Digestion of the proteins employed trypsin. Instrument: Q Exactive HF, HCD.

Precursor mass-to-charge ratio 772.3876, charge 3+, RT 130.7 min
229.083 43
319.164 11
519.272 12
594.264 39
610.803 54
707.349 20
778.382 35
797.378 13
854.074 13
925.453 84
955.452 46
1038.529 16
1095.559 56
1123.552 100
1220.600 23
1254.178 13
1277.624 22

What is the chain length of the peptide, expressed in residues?
It has 22 residues.

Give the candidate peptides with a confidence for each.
{"LNDHNIAFIGPPASAMFSLGDK": "99%"}

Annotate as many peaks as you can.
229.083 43 ?
319.164 11 y3
519.272 12 y5
594.264 39 b5
610.803 54 y12^2
707.349 20 b6
778.382 35 b7
797.378 13 y7
854.074 13 ?
925.453 84 b8
955.452 46 y9
1038.529 16 b9
1095.559 56 b10
1123.552 100 y11
1220.600 23 y12
1254.178 13 ?
1277.624 22 y13